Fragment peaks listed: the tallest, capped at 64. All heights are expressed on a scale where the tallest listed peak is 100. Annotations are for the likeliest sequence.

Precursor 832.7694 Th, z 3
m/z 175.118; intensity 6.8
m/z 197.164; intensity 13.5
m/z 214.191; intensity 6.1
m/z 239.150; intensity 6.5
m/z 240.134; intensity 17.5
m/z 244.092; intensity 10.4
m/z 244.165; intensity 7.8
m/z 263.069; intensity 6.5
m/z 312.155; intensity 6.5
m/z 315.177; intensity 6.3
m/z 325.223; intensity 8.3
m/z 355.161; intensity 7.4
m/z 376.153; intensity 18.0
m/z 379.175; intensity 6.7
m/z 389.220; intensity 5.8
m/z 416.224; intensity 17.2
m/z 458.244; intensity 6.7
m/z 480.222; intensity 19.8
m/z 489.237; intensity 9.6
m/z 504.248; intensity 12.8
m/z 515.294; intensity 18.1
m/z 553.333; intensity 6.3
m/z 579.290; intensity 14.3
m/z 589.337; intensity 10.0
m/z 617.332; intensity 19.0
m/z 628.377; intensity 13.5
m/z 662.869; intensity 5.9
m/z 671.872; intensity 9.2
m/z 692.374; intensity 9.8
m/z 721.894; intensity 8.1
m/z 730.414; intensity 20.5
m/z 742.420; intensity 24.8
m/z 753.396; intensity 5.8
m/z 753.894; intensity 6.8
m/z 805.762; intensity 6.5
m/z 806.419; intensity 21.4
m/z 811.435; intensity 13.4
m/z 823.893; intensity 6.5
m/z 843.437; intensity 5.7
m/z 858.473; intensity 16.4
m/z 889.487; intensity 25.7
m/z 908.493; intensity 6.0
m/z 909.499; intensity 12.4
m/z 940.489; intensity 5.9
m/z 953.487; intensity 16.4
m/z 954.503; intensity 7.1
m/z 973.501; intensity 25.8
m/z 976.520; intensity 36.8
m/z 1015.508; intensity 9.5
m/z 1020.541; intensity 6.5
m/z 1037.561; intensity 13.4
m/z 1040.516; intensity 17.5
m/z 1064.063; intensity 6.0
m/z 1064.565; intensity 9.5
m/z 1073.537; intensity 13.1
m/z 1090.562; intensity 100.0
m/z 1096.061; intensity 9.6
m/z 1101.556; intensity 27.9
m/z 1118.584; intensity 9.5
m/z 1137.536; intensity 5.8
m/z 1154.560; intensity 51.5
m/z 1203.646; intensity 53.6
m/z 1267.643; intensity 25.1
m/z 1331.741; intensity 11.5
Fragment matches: 175.118 is y1 | 379.175 is y3 | 480.222 is y4 | 579.290 is y5 | 692.374 is y6 | 806.419 is y7 | 953.487 is y8 | 1040.516 is y9 | 1154.560 is y10 | 1267.643 is y11 | 940.489 is y16 2+ | 389.220 is b3 | 504.248 is b4 | 617.332 is b5 | 730.414 is b6 | 858.473 is b7 | 973.501 is b8 | 1101.556 is b9 | 671.872 is b11 2+ | 315.177 is y3-CH4SO | 416.224 is y4-CH4SO | 515.294 is y5-CH4SO | 628.377 is y6-CH4SO | 742.420 is y7-CH4SO | 889.487 is y8-CH4SO | 976.520 is y9-CH4SO | 1090.562 is y10-CH4SO | 1137.536 is y10-NH3 | 1203.646 is y11-CH4SO | 1331.741 is y12-CH4SO | 753.396 is y13-H2O 2+ | 753.894 is y13-NH3 2+ | 908.493 is y16-CH4SO 2+ | 325.223 is b3-CH4SO | 553.333 is b5-CH4SO | 909.499 is b8-CH4SO | 1037.561 is b9-CH4SO | 662.869 is b11-H2O 2+ | 214.191 is a2 | 589.337 is a5 | 811.435 is precursor-CH4SO 3+ | 376.153 is int(IM[Oxidation]D) | 489.237 is int(IM[Oxidation]DI)
Peptide candidates:
#1 KIM[Oxidation]DILQDQKINSFNLVTGM[Oxidation]R (prob. 0.99)
Precursor mass error: -0.5 ppm; Intensity explained: 81%; Cleavages seen: 17 of 20; Organism: Flavobacterium johnsoniae

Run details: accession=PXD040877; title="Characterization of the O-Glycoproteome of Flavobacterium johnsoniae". Source organism: Flavobacterium johnsoniae UW101. Conditions of this sample: strain: UW101; extract: SDS-PAGE gel bands, trypsin digest. Protease used: trypsin. Note that the instrument was Orbitrap Fusion Lumos.